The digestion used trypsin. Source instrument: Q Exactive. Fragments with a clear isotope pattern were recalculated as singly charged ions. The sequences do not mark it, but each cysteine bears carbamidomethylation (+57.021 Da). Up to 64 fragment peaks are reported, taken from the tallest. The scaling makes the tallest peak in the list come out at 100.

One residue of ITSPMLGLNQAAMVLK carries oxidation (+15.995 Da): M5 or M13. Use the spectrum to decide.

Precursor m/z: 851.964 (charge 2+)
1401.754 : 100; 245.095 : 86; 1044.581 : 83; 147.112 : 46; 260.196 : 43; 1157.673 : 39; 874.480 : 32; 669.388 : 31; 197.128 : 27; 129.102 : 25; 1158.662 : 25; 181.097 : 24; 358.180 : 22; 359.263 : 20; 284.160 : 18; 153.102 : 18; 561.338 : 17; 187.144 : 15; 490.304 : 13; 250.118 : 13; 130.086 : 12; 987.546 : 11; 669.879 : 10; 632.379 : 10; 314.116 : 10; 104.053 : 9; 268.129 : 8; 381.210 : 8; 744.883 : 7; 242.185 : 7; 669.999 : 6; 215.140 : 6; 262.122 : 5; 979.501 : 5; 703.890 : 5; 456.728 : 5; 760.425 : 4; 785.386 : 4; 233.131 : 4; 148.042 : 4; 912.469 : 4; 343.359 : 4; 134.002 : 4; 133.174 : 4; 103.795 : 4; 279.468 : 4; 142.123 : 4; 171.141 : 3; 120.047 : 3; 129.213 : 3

With the modification on M5 there is a fit to y8 at 874.480, y10 at 1044.581 and y11 at 1157.673; with it on M13 there is not. site: M5 | peptide: ITSPM(+15.99)LGLNQAAMVLK.

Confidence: 99%
Fragment assignments: 104.053 -> M immonium | 129.102 -> y1-H2O | 130.086 -> y1-NH3 | 147.112 -> y1 | 187.144 -> a2 | 197.128 -> b2-H2O | 215.140 -> b2 | 242.185 -> y2-H2O | 245.095 -> int PM(+15.99) | 260.196 -> y2 | 284.160 -> b3-H2O | 358.180 -> int PM(+15.99)L | 359.263 -> y3 | 381.210 -> b4-H2O | 490.304 -> y4 | 561.338 -> y5 | 632.379 -> y6 | 874.480 -> y8 | 1044.581 -> y10 | 1157.673 -> y11 | 1401.754 -> y13